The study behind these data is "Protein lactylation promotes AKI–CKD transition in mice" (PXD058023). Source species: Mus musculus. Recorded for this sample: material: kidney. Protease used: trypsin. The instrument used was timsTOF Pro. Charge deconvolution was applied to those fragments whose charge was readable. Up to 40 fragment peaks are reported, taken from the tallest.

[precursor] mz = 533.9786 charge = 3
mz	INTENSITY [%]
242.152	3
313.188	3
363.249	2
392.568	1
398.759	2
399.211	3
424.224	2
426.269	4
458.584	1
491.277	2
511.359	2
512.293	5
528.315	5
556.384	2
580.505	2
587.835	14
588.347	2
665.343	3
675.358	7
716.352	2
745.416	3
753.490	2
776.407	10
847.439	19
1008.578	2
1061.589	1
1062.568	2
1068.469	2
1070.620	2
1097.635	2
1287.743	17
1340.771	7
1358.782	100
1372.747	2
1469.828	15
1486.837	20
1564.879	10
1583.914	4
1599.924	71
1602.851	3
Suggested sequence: LQAILK[+86.0368]ATYIHSR
Assignment confidence: good, 90%
Alternative assignments: none close
Mods: hydroxyisobutyrylation on K6
Chemical formula: C73H122N20O20
Calculated mass: 1598.9144 Da
Intensity explained: 85%
Backbone bonds with an ion: 10 of 12
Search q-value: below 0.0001
Protein match: Peroxisomal membrane protein 4 (Pxmp4, Q9JJW0)
Precursor neutral mass: 1598.914 Da
Stretches of unproven order: H11-R13
Peaks accounted for:
| m/z | ion |
|---|---|
| 1358.782 | y11 |
| 1599.924 | precursor |
| 1486.837 | y12 |
| 847.439 | y7 |
| 1287.743 | y10 |
| 1469.828 | y12-NH3 |
| 587.835 | y9++ |
| 776.407 | y6 |
| 1340.771 | y11-H2O |
| 675.358 | y5 |
| 512.293 | y4 |
| 426.269 | b4 |
| 399.211 | y3 |
| 242.152 | b2 |
| 313.188 | b3 |
| 753.490 | b6 |
| 424.224 | y7++ |
| 1070.620 | b9-H2O |
| 1061.589 | y8 |